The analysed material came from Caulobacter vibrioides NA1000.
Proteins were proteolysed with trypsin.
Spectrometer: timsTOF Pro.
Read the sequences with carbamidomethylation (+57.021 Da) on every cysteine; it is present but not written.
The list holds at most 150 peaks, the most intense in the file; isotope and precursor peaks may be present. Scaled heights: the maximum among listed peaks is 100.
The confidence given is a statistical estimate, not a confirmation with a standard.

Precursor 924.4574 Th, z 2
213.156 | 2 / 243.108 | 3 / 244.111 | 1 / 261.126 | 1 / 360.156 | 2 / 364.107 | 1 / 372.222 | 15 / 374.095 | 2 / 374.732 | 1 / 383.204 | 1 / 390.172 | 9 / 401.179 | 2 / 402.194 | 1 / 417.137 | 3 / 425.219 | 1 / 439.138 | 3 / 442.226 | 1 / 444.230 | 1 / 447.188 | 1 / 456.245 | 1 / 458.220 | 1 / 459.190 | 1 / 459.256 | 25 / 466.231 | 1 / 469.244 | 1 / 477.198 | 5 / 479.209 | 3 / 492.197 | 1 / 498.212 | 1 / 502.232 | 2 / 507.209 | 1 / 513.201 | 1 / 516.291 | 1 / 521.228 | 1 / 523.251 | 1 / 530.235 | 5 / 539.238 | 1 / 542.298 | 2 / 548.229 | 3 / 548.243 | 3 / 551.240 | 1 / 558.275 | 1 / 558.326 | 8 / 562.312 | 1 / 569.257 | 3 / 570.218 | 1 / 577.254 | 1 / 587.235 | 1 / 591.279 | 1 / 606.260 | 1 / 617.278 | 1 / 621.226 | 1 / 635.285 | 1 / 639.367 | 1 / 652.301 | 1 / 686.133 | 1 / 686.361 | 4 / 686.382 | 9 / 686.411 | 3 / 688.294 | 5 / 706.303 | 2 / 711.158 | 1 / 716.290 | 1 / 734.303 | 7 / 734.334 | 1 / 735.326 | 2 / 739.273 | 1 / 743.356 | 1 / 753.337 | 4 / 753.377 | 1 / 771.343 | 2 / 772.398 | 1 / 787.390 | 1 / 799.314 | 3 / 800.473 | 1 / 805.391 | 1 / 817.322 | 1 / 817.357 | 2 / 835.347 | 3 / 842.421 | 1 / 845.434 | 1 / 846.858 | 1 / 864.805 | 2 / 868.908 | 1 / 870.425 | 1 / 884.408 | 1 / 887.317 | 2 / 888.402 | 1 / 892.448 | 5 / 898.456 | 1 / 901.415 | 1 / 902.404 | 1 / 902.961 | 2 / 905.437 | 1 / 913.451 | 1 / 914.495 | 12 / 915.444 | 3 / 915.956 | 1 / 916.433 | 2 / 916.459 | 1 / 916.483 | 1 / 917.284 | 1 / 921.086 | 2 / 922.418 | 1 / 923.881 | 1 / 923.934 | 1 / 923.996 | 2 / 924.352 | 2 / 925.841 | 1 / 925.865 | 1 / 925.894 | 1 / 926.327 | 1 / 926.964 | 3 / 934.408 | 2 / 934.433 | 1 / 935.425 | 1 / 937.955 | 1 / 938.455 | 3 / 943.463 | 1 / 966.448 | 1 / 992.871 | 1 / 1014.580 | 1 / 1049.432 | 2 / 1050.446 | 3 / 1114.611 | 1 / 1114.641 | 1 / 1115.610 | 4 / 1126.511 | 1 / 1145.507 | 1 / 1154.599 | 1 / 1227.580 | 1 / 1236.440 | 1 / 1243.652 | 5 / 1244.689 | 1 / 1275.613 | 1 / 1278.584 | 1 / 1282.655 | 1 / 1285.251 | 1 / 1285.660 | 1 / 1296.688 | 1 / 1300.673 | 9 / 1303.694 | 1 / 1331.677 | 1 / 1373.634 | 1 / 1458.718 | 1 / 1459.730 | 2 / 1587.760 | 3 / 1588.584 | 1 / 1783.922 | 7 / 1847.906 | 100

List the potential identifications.
LM[+15.9949]ESAGETVDLQVSPQK
How sure: secure

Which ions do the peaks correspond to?
y3 = 372.222, y4 = 459.256, y5 = 558.326, y6 = 686.382, y8 = 914.495, y10 = 1114.611, y11 = 1243.652, y12 = 1300.673, y13^2 = 686.361, y14 = 1458.718, y15 = 1587.760, b2 = 261.126, b3 = 390.172, b4 = 477.198, b5 = 548.243, b7 = 734.303, b8 = 835.347, b9 = 934.408, b10 = 1049.432, y4-NH3 = 442.226, y12-H2O = 1282.655, b4-H2O = 459.190, b5-H2O = 530.235, b7-H2O = 716.290, b9-CH4SO = 870.425, a7 = 706.303, precursor-H2O^2 = 915.444, precursor = 1847.906, internal-VDLQ = 456.245